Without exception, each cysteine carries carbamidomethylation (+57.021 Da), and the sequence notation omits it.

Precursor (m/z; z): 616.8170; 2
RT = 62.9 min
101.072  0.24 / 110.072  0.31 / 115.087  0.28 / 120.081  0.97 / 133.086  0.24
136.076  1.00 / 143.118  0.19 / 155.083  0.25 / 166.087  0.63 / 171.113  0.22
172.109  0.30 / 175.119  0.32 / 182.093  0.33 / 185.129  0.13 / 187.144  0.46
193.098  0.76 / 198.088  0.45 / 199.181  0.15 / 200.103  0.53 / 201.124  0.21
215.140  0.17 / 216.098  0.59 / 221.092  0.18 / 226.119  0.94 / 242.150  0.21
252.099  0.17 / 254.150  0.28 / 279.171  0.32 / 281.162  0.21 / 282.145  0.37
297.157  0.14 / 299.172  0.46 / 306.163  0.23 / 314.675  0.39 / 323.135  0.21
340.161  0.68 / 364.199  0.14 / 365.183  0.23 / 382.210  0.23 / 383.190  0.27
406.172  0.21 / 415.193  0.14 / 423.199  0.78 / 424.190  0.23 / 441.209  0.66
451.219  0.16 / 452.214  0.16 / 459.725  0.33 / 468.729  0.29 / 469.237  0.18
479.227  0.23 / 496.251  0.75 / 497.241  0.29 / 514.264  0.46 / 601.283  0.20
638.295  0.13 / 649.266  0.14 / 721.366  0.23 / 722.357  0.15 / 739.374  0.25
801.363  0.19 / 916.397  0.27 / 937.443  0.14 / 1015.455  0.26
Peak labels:
  166.09 y1 +F
  279.17 y2 +L
  200.10 b2 +QA
  299.17 b3 +V
  514.26 b5 +TN
  739.37 b7 +PQ
  182.09 b2-H2O
  281.16 b3-H2O
  282.15 b3-NH3
  382.21 b4-H2O
  383.19 b4-NH3
  496.25 b5-H2O
  497.24 b5-NH3
  721.37 b7-H2O
  937.44 b9-NH3
  101.07 a1
  172.11 a2
  340.16 int NPQ
  441.21 int TNPQ
  120.08 immonium F
Suggested sequence: QAVTNPQNTLF
Est. probability: 99%
Other possibilities: none
Theoretical neutral mass: 1231.6197 Da | Cleavages seen: 6 of 10 | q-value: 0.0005 | Measured neutral mass: 1231.619 Da | Peptide ends: one end was not made by the enzyme

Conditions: The peptides result from digestion with trypsin. Recorded with HCD fragmentation (instrument: Q Exactive HF).